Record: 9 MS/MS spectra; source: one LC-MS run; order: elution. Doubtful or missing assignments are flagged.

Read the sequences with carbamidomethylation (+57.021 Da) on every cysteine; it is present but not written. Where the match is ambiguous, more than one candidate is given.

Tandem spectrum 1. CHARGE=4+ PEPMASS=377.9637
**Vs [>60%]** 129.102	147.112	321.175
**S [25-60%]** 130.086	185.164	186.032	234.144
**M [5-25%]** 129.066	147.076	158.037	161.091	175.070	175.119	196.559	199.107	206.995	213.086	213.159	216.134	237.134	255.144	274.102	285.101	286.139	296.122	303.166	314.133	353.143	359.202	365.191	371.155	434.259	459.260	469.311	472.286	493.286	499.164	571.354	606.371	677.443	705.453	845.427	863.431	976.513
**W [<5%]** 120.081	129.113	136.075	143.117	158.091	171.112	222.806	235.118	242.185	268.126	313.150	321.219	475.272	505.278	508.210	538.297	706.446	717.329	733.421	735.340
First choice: VLKQVHPDTGISSK
Assignment confidence: near certain, 99%
Modifications: none; Molecular formula: C66H113N19O21; Calculated mass: 1507.8358 Da; Precursor error: -6.7 ppm; Bonds covered: 7 of 13; Measured neutral mass: 1507.826 Da
Peaks accounted for:
  129.102 y1-18
  130.086 y1-17
  143.117 int. GI-28
  147.076 int. SS-28
  147.112 y1
  161.091 y3^2+
  171.112 int. GI
  175.070 int. SS
  185.164 a2
  213.086 int. PD
  213.159 b2
  216.134 y2-18
  234.144 y2
  235.118 int. HP
  237.134 int. VH
  242.185 int. LK
  274.102 int. DTG
  296.122 int. PDT-18
  303.166 y3-18
  314.133 int. PDT
  321.175 y3
  359.202 b10^3+
  365.191 int. QVH
  371.155 int. PDTG
  434.259 y4
  459.260 b8^2+
  469.311 b4
  493.286 int. KQVH
  538.297 b10^2+

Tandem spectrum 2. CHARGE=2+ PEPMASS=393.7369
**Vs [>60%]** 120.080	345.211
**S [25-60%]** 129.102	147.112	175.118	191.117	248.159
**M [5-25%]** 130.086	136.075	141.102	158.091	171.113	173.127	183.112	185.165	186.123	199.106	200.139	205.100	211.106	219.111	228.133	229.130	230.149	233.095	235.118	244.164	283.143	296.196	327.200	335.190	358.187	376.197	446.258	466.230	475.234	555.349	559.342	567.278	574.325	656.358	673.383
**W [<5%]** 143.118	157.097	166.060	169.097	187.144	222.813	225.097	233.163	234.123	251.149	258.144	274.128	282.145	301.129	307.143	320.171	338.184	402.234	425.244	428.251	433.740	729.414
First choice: LNITPTK
Assignment confidence: near certain, 99%
Modifications: none; Molecular formula: C35H63N9O11; Calculated mass: 785.4647 Da; Precursor error: -6.9 ppm; Bonds covered: 6 of 6; Protein: Transcription elongation factor SPT6 (Supt6h, Q62383); Measured neutral mass: 785.459 Da
Peaks accounted for:
  129.102 y1-18
  130.086 y1-17
  147.112 y1
  200.139 a2
  211.106 b2-17
  228.133 b2
  230.149 y2-18
  248.159 y2
  327.200 y3-18
  345.211 y3
  428.251 y4-18
  446.258 y4
  559.342 y5
  656.358 y6-17
  673.383 y6

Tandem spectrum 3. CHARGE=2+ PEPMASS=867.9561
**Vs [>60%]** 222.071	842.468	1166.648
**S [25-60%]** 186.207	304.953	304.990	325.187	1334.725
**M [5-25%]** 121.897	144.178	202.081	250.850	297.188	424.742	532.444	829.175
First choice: SNQAPAPGAVPITPSTAR
Assignment confidence: toss-up, 60%
Could also be: something unlisted, toss-up, 40%
Measured neutral mass: 1733.898 Da
Peaks accounted for:
  202.081 b2
  325.187 int. PGAV
  842.468 y8
  1166.648 y12
  1334.725 y14

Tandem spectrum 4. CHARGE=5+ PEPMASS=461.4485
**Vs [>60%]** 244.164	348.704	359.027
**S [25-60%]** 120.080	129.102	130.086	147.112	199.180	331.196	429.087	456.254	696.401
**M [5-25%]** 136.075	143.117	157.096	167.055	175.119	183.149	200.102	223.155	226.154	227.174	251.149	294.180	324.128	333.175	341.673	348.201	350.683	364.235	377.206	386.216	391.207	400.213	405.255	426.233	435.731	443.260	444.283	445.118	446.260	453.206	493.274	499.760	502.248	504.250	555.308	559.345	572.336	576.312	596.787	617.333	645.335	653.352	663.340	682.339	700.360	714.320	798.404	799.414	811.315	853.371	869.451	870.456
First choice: GIHHGPTVAQPIHLDSAQLSPK
Assignment confidence: very likely, 90%
Modifications: none; Molecular formula: C102H163N31O30; Calculated mass: 2302.2182 Da; Precursor error: -5.2 ppm; Bonds covered: 10 of 21; Protein: Kinetochore protein Spc24 (Spc24, Q9D083); Measured neutral mass: 2302.206 Da
Peaks accounted for:
  129.102 y1-18
  130.086 y1-17
  143.117 a2
  147.112 y1
  157.096 y3-18^2+
  226.154 y2-18
  244.164 y2
  331.196 y3
  341.673 b7-18^2+
  348.201 int. PIH
  350.683 b7^2+
  391.207 b8-18^2+
  400.213 b8^2+
  426.233 int. QLSP
  435.731 b9^2+
  444.283 y4
  453.206 int. HLDS
  499.760 b10^2+
  502.248 b5
  555.308 y5-17
  572.336 y5
  576.312 int. PIHLD
  653.352 y12^2+
  663.340 int. PIHLDS
  682.339 b7-18
  799.414 b8
  870.456 b9
Likely co-fragmented peptide: LIHLLGEK/2 at m/z 461.79, with b2 227.174, y3 333.175, b3 364.235, y4 446.260, y5 559.345, y6 696.401

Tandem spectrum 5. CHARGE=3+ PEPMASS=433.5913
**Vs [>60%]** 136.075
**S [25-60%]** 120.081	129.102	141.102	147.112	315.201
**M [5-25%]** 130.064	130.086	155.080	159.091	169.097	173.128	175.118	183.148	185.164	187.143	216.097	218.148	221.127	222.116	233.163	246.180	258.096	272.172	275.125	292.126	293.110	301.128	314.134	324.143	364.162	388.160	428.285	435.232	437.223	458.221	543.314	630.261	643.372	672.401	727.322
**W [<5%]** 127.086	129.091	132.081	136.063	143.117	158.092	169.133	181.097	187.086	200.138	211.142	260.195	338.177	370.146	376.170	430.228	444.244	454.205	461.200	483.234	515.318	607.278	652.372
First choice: LKSDVLSQLPAK
Assignment confidence: near certain, 99%
Modifications: none; Molecular formula: C58H103N15O18; Calculated mass: 1297.7606 Da; Precursor error: -6.5 ppm; Bonds covered: 7 of 11; Protein: SWI/SNF-related matrix-associated actin-dependent regulator of chromatin subfamily A-like protein 1 (Smarcal1, Q8BJL0); Measured neutral mass: 1297.752 Da
Peaks accounted for:
  129.102 y1-18
  130.086 y1-17
  147.112 y1
  200.138 y2-18
  218.148 y2
  315.201 y3
  428.285 y4
  430.228 int. KSDV
  444.244 b4
  515.318 a5
  543.314 b5
  643.372 y6

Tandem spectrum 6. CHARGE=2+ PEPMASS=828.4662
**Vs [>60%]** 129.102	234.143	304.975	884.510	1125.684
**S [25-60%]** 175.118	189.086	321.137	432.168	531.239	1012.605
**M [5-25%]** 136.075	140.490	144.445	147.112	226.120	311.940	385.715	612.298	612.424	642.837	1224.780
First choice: STDQVIKPVNVGALSK
Assignment confidence: very likely, 90%
Modifications: none; Molecular formula: C72H126N20O24; Calculated mass: 1654.9254 Da; Precursor error: -4.5 ppm; Bonds covered: 7 of 15; Protein: Protein-tyrosine sulfotransferase 1 (Tpst1, O70281); Measured neutral mass: 1654.918 Da
Peaks accounted for:
  129.102 y1-18
  147.112 y1
  189.086 b2
  234.143 y2
  385.715 y8-17^2+
  432.168 b4
  531.239 b5
  884.510 y9
  1012.605 y10
  1125.684 y11
  1224.780 y12

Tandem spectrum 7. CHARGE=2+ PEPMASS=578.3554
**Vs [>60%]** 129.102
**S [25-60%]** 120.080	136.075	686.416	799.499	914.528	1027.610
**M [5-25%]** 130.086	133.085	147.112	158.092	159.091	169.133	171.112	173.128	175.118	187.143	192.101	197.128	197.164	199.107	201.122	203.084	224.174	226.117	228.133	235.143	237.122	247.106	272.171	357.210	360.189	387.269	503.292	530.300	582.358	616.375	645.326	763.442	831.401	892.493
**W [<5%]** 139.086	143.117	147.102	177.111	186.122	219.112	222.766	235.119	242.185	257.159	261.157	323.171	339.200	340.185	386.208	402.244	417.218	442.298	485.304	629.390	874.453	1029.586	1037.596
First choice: KLDIGLELVR
Assignment confidence: near certain, 99%
Modifications: none; Molecular formula: C52H94N14O15; Calculated mass: 1154.7023 Da; Precursor error: -5.2 ppm; Bonds covered: 7 of 9; Protein: Tudor and KH domain-containing protein (Tdrkh, Q80VL1); Measured neutral mass: 1154.696 Da
Peaks accounted for:
  158.092 y1-17
  175.118 y1
  224.174 b2-18
  242.185 b2
  257.159 y2-17
  339.200 b3-18
  340.185 b3-17
  357.210 b3
  387.269 y3
  629.390 y5
  686.416 y6
  799.499 y7
  914.528 y8
  1027.610 y9

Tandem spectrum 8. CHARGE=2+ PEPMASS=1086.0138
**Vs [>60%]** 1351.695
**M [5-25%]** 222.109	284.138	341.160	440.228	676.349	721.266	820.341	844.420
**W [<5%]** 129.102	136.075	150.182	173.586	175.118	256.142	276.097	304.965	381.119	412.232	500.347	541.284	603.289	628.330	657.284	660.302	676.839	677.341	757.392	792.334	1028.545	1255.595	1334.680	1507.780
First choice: YGCPWGVPPEAISPGNVQSR
Assignment confidence: very likely, 90%
Modifications: only the fixed ones; Molecular formula: C96H143N27O29S; Calculated mass: 2170.0266 Da; Precursor error: -6.2 ppm; Bonds covered: 7 of 19; Protein: Alpha-mannosidase 2 (Man2a1, P27046); Measured neutral mass: 2170.013 Da
Peaks accounted for:
  136.075 imm(Y)
  175.118 y1
  256.142 int. PW-28
  284.138 int. PW
  341.160 int. PWG
  381.119 b3
  440.228 int. PWGV
  676.349 y13^2+
  757.392 y7
  820.341 b7
  844.420 y8
  1028.545 y10
  1351.695 y13
  1507.780 y15

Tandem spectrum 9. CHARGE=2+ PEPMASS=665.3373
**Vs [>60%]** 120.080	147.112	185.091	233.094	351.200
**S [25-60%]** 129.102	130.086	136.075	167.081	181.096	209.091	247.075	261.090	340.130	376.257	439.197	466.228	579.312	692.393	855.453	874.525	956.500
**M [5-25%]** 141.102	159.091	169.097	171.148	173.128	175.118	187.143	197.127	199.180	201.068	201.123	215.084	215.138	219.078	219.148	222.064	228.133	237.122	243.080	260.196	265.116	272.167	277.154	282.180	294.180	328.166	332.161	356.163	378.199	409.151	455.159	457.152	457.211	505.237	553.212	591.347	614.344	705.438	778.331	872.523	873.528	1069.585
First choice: EMLTYLLDGFK
Assignment confidence: near certain, 99%
Modifications: none; Molecular formula: C62H96N12O18S; Calculated mass: 1328.6686 Da; Precursor error: -6.4 ppm; Bonds covered: 9 of 10; Protein: Lysosomal-trafficking regulator (Lyst, P97412); Measured neutral mass: 1328.660 Da
Peaks accounted for:
  120.080 imm(F)
  129.102 y1-18
  130.086 y1-17
  136.075 imm(Y)
  147.112 y1
  187.143 int. LT-28
  197.127 int. LT-18
  215.138 int. LT
  233.094 a2
  237.122 int. TY-28
  243.080 b2-18
  261.090 b2
  265.116 int. TY
  277.154 y2-17
  294.180 y2
  351.200 y3
  356.163 b3-18
  378.199 int. LTY
  457.211 b4-18
  466.228 y4
  579.312 y5
  692.393 y6
  855.453 y7
  956.500 y8
  1069.585 y9

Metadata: Sample: Mus musculus. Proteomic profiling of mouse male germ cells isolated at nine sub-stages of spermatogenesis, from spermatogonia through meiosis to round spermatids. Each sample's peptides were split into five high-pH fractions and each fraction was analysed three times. Experimental condition: material: male germ cells; fraction: fraction 4. Protein cleavage by trypsin. Instrument and fragmentation method: Q Exactive HF, HCD.